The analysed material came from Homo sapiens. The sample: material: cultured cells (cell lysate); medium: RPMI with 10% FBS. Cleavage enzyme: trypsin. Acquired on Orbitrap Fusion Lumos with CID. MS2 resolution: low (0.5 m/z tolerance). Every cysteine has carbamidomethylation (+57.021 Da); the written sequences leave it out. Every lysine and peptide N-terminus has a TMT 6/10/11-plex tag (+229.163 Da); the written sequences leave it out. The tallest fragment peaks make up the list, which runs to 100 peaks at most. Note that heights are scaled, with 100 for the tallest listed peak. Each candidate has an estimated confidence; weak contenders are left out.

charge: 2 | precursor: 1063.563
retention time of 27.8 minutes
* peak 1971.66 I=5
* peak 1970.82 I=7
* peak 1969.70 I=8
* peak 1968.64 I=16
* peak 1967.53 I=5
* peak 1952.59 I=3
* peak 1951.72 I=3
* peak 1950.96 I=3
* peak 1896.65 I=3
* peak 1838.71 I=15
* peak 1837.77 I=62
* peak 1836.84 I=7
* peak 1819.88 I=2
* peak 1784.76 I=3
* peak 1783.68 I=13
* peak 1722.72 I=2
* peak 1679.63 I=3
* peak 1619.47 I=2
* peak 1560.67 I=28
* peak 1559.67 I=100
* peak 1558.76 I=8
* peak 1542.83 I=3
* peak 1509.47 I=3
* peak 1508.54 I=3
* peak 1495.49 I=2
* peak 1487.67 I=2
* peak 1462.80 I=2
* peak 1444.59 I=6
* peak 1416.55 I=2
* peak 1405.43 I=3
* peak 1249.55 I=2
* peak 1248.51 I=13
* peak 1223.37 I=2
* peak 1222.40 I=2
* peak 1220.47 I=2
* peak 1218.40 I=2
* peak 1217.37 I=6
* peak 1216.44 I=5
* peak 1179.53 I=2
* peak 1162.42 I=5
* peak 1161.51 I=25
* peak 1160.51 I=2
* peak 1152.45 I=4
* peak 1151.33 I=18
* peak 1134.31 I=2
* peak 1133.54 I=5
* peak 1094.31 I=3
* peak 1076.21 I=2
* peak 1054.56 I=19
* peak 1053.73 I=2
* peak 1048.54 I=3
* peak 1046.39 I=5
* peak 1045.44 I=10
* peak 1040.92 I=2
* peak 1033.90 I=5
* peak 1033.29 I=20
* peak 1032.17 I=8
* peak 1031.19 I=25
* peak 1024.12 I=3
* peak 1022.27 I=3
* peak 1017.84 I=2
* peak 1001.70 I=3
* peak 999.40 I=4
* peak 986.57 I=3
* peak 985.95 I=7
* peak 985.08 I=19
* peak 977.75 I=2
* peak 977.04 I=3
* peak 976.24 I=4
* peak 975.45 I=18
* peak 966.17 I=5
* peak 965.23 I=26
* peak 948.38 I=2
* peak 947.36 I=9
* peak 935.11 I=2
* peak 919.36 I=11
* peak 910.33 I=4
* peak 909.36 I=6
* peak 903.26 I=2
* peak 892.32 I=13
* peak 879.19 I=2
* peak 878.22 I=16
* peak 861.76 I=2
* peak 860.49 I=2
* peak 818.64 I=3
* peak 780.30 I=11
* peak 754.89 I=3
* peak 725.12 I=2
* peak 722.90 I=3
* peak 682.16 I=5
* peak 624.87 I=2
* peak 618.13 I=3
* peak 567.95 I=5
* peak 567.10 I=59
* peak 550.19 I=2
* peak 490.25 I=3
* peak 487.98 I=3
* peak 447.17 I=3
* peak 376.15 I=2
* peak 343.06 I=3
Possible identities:
#1 IFQKGESPVDYDGGR 0.90
Modifications: only the fixed ones | Share of listed intensity explained: 65% | Bond coverage: 11 of 14 | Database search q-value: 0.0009 | Protein match: Protein disulfide-isomerase A6 (PDIA6, Q15084) | Taxon: Homo sapiens | Precursor neutral mass: 2125.111 Da | Order not shown by the fragments: P8-V9, G13-R15
Matched peaks: y5 567.10, y6 682.16, y8 878.22, y9 965.23, y10 1094.31, y11 1151.33, y12 1508.54, y12++ 754.89, y14 1783.68, y14++ 892.32, b1 343.06, b2 490.25, b3 618.13, b4 975.45, b6 1161.51, b7 1248.51, b9 1444.59, b10 1559.67, b10++ 780.30, b11 1722.72, b12 1837.77, b12++ 919.36, y10-H2O 1076.21, b12-H2O 1819.88, a6 1133.54, a4 or y9-H2O 947.36, parent-H2O++ 1054.56, y5 isotope 567.95, y8 isotope 879.19, y9 isotope 966.17, y11 isotope 1152.45, b6 isotope 1162.42, b7 isotope 1249.55, y12 isotope 1509.47, b10 isotope 1560.67, y14 isotope 1784.76, b12 isotope 1838.71